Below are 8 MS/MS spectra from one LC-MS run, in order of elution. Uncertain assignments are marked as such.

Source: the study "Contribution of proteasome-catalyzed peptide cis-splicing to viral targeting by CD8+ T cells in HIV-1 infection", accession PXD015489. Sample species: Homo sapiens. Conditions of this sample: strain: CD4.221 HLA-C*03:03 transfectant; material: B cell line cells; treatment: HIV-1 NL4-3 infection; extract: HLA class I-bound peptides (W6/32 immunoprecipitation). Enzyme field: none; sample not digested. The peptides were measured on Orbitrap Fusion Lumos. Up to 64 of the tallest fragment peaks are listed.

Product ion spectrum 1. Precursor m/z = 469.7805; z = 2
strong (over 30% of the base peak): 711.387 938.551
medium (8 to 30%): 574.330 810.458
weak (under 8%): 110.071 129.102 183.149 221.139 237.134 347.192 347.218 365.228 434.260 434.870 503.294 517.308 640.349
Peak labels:
y(5): 517.308
y(6): 574.330
y(7): 711.387
y(8): 810.458
b(3): 365.228
y(7)-H2O++: 347.192
b(3)-H2O: 347.218
prec: 938.551
int. VH: 237.134
imm. H: 110.071
What it could be:
  KVHGSLARA: 0.95
Matched intensity: 91%; Bond coverage: 4 of 8; Neutral mass: 937.546 Da

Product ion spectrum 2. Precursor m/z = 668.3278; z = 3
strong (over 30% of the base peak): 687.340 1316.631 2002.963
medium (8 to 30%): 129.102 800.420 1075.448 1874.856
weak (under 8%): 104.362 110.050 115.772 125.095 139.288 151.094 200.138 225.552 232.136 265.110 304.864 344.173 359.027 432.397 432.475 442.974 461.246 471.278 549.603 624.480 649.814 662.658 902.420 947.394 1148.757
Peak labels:
y(4): 461.246
y(6): 687.340
y(6)++: 344.173
y(7): 800.420
y(16)++: 902.420
y(17): 1874.856
b(2): 200.138
b(9): 947.394
b(10): 1075.448
b(12): 1316.631
b(12)-H2O++: 649.814
prec-NH3+++: 662.658
prec: 2002.963
What it could be:
  KATEDEGSEQKIPEATNR: 0.90
Matched intensity: 78%; Bond coverage: 7 of 17; Neutral mass: 2001.962 Da

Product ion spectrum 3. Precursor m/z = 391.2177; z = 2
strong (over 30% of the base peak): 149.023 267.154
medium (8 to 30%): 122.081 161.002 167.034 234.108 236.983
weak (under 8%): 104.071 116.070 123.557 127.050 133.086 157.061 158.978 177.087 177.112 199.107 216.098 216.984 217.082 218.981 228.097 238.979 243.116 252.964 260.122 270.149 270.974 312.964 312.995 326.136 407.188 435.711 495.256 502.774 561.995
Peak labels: none made
What it could be: no reliable match
Neutral mass: 780.421 Da

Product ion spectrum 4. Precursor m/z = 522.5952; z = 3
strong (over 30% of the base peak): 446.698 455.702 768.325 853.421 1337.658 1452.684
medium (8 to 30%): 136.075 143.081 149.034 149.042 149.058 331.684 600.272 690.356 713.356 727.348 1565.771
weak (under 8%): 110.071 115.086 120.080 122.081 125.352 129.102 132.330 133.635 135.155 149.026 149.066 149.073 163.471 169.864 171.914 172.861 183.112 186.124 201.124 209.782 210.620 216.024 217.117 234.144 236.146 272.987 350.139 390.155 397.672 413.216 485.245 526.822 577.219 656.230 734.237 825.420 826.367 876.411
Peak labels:
y(2): 234.144
y(4): 485.245
y(5): 600.272
y(6): 713.356
y(7): 876.411
y(11): 1337.658
y(12): 1452.684
b(6): 690.356
b(7): 853.421
y(1)-H2O: 129.102
y(2)-NH3: 217.117
a(2): 201.124
a(7): 825.420
prec: 1565.771
imm. H: 110.071
imm. F: 120.080
imm. Y: 136.075
What it could be:
  LDGRTFYIDHNSK: 0.98
Matched intensity: 47%; Bond coverage: 7 of 12; Neutral mass: 1564.764 Da

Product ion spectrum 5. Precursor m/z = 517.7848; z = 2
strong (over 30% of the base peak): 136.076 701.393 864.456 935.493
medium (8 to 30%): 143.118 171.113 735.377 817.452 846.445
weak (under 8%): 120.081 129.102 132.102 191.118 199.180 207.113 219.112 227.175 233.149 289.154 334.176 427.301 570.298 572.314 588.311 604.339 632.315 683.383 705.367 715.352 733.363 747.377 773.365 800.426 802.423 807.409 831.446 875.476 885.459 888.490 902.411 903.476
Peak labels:
y(1): 132.102
y(2): 233.149
y(6): 604.339
y(7): 701.393
y(8): 864.456
y(9): 935.493
b(2): 171.113
b(3): 334.176
b(8): 802.423
y(7)-H2O: 683.383
y(8)-H2O: 846.445
b(5)-NH3: 570.298
b(9)-H2O: 885.459
a(2): 143.118
imm. Y: 136.076
What it could be:
  VAYPRTGGTL: 0.98
Matched intensity: 78%; Bond coverage: 6 of 9; Neutral mass: 1033.555 Da

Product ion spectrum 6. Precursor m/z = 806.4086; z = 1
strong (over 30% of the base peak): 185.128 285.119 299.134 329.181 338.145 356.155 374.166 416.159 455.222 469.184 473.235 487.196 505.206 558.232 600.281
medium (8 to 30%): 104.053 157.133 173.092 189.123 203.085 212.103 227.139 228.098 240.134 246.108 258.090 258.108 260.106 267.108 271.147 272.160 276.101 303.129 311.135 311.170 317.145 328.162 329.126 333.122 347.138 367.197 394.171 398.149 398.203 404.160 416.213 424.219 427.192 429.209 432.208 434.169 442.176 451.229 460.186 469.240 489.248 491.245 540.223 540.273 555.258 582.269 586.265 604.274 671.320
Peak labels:
y(2): 189.123
y(6): 491.245
b(2): 185.128
y(3)-H2O: 272.160
y(4)-H2O: 329.181
y(5)-H2O: 416.213
y(6)-H2O: 473.235
y(7)-H2O: 604.274
b(7)-H2O: 600.281
b(8)-H2O: 671.320
a(2): 157.133
imm. M: 104.053
What it could be:
  IAMGSGTAV: 0.90
  AKESGMAL: 0.10
Matched intensity: 21%; Bond coverage: 3 of 8; Neutral mass: 805.401 Da

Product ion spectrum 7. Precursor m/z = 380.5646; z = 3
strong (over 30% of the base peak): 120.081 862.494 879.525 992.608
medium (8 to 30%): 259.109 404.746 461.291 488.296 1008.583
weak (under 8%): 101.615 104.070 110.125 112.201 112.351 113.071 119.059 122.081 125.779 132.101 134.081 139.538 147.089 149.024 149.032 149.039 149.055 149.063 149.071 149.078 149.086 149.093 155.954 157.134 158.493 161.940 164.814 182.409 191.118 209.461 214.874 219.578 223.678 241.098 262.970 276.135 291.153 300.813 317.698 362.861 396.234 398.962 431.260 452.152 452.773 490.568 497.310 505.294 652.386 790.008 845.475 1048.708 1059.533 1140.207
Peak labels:
y(1): 132.101
y(5): 652.386
y(6)++: 404.746
y(7)++: 461.291
y(8): 992.608
b(4): 488.296
b(8): 1008.583
y(6)-NH3++: 396.234
y(7)-NH3++: 452.773
a(2): 191.118
imm. F: 120.081
What it could be:
  FALRHRINL: 0.90
Matched intensity: 49%; Bond coverage: 5 of 8; Neutral mass: 1138.672 Da

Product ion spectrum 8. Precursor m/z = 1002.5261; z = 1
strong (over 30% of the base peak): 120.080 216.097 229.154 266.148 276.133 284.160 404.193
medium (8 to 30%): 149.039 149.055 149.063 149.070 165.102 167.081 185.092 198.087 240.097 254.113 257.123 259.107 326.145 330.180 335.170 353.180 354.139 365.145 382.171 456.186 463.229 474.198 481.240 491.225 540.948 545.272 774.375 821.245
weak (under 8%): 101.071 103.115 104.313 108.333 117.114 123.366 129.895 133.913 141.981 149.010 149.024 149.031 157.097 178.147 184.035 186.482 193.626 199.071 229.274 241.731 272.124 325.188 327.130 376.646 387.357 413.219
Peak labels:
y(2): 229.154
b(2): 276.133
b(3): 404.193
b(4): 491.225
b(7): 774.375
b(4)-NH3: 474.198
a(4): 463.229
int. SPS-H2O: 254.113
int. PSV-H2O: 266.148
int. SPS: 272.124
int. PSV: 284.160
imm. Q: 101.071
imm. F: 120.080
What it could be:
  FQQSPSVPL: 0.85
Matched intensity: 47%; Bond coverage: 4 of 8; Neutral mass: 1001.519 Da